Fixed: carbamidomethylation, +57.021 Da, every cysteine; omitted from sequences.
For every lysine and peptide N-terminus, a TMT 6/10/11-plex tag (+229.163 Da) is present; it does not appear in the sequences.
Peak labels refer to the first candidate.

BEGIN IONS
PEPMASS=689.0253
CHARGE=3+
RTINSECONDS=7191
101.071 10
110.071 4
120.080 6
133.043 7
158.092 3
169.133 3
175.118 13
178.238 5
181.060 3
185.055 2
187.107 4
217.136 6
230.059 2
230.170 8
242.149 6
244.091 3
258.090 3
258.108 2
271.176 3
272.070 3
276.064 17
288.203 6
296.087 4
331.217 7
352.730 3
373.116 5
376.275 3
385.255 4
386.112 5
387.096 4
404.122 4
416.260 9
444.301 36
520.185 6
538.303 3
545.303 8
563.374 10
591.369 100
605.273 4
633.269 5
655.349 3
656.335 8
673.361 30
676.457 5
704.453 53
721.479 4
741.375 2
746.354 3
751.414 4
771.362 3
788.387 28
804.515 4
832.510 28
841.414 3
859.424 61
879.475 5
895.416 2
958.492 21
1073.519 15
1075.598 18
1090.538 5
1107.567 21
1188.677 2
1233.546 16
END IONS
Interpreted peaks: 175.118 = y1 +R, 288.203 = y2 +L, 416.260 = y3 +Q, 545.303 = y4 +E, 673.361 = y5 +Q, 788.387 = y6 +D, 859.424 = y7 +A, 958.492 = y8 +V, 1073.519 = y9 +D, 1233.546 = y10 +C, 331.217 = b1 +T, 444.301 = b2 +L, 591.369 = b3 +F, 704.453 = b4 +I, 832.510 = b5 +Q, 1107.567 = b7 +CD, 158.092 = y1-17, 271.176 = y2-17, 655.349 = y5-18, 656.335 = y5-17, 771.362 = y6-17, 841.414 = y7-18, 1090.538 = b7-17, 563.374 = a3, 676.457 = a4, 804.515 = a5, 242.149 = internal-IQ, 244.091 = internal-DQ, 258.108 = internal-QE, 276.064 = internal-CD, 404.122 = internal-QCD, 101.071 = imm. Q, 120.080 = imm. F, 133.043 = imm. C(cam), 230.170 = tag ion
Candidate sequences:
  TLFIQCDVADQEQLR: 0.99
Molecular formula: C86[13C]4H146N23[15N]O29S; Calculated monoisotopic mass: 2064.0513 Da; Mass error: +1.3 ppm; Intensity explained: 82%; Backbone bonds with an ion: 14 of 14; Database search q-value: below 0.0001; Protein: 15-hydroxyprostaglandin dehydrogenase [NAD(+)] (HIBADH, A0ABI7WT88)

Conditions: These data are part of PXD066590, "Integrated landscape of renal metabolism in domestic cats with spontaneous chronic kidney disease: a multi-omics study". This one is from Felis catus. The sample: material: kidney cortex. Digest: trypsin. Mass spectrometer: Orbitrap Fusion Lumos.